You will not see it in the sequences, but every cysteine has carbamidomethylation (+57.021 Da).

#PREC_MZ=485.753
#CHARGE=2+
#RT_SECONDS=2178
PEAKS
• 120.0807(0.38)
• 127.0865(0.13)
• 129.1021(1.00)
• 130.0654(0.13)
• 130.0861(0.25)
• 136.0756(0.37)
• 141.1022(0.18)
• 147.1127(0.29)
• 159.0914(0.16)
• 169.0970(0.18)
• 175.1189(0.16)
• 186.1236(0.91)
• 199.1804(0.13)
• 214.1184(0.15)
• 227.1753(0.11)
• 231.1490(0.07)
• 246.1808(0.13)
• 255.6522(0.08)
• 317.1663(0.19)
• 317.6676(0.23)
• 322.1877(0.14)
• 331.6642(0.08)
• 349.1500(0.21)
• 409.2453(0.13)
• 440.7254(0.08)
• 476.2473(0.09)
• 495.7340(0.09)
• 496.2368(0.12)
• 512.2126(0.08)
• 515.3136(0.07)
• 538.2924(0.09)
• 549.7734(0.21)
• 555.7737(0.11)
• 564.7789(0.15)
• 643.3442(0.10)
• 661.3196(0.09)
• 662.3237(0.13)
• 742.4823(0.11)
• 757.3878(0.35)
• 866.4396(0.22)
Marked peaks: 147.1127 y1 +K; 246.1808 y2 +V; 409.2453 y3 +Y; 643.3442 y5 +SF; 757.3878 y6 +N; 214.1184 b2 +NV; 129.1021 y1-H2O; 130.0861 y1-NH3; 186.1236 a2; 349.1500 int. NSF; 512.2126 int. NSFY; 120.0807 immonium F; 136.0756 immonium Y
Peptide matches:
* NVNSFYVK (near certain, 99%)
Mods: none; Molecular formula: C45H67N11O13; Matched intensity: 55%; Cleavages seen: 5 of 7; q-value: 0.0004

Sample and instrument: organism=Fervidobacterium pennivorans DSM 9078. Sample conditions: strain: DSM 9078; genome: CP003260. The proteins had been digested by trypsin. Data acquired on Orbitrap Exploris 480.